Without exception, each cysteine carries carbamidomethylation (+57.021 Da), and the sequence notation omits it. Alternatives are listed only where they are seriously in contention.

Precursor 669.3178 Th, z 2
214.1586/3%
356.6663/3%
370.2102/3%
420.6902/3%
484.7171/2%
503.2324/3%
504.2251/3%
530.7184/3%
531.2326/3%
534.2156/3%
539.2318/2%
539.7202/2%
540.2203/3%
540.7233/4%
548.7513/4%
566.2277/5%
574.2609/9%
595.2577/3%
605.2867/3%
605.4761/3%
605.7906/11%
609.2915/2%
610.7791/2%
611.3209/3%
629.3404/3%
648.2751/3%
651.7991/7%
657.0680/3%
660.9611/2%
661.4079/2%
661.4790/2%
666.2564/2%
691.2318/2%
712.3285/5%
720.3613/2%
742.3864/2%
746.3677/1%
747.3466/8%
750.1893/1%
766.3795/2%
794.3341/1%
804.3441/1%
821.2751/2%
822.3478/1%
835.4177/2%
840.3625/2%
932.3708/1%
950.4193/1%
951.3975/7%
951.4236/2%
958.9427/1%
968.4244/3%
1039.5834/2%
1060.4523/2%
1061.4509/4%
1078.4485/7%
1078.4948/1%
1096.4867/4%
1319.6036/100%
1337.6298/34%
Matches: {"QLQQEHAY(+79.97)LK": "confident"}
Modified residues: phosphorylation on Y8; Formula: C56H89N16O20P; Intensity explained: 35%; Bonds covered: 7 of 9; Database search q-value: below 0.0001; Organism: Homo sapiens; Measured neutral mass: 1336.621 Da
What each peak is:
214.1586  a2
370.2102  b3
420.6902  y6^2+
484.7171  y7^2+
503.2324  y3
530.7184  b8-H2O^2+
539.7202  b8^2+
548.7513  y8^2+
574.2609  y4
605.2867  y9^2+
609.2915  b5-H2O
746.3677  b6-H2O
747.3466  b6-NH3
822.3478  y6-H2O
835.4177  b7
840.3625  y6
950.4193  y7-H2O
951.3975  y7-NH3
968.4244  y7
1078.4485  b8
1096.4867  y8
1337.6298  parent

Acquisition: organism=Homo sapiens. Enzymatic digestion was performed using trypsin.